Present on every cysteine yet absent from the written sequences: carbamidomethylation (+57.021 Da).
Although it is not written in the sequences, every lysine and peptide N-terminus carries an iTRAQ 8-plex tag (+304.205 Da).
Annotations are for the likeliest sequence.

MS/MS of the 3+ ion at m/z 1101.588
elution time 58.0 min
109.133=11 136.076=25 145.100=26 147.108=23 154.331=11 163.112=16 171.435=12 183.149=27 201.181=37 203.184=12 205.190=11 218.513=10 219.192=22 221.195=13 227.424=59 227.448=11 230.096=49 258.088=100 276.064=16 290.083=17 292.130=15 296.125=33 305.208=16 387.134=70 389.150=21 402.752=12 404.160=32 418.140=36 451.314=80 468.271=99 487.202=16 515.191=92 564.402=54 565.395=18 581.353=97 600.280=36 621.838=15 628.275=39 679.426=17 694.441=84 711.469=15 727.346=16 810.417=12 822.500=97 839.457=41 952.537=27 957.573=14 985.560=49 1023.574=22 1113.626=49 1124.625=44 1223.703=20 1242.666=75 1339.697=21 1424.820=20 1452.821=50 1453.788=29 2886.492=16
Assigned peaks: y1 +K 451.314 | y2 +I 564.402 | y3 +D 679.426 | y4 +C 839.457 | y5 +L 952.537 | y6 +A 1023.574 | y7 +T 1124.625 | y8 +V 1223.703 | b1 +Y 468.271 | b2 +L 581.353 | b3 +L 694.441 | b4 +Q 822.500 | b5 +Y 985.560 | b6 +Q 1113.626 | b7 +E 1242.666 | b8 +P 1339.697 | b9 +I 1452.821 | a5 957.573 | PC-CO internal 230.096 | PC internal 258.088 | CD internal 276.064 | QY internal 292.130 | PCE internal 387.134 | LCD internal 389.150 | CEQ internal 418.140 | PCEQ internal 515.191 | PCEQL internal 628.275 | PCEQLV internal 727.346 | imm. Y 136.076
What it could be:
  YLLQYQEPIPCEQLVTALCDIK, probability 0.99
Modified residues: only the fixed ones | Elemental formula: C135[13C]14H240N34[15N]2O43S2 | Matched intensity: 71% | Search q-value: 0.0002 | Source protein: Proteasome subunit alpha type (PSMA4, A0A452EAB1) | Location: 120-141 | Species: Capra hircus | Stretches of unproven order: P10-L14

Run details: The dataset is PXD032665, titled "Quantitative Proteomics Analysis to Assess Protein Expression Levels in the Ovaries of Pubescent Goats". The sample was taken from Capra hircus. Sample details: strain: Anhui white goat; material: ovary; itraq mix: prepubertal and pubertal ovaries. The proteins had been digested by trypsin. The peptides were measured on Q Exactive HF.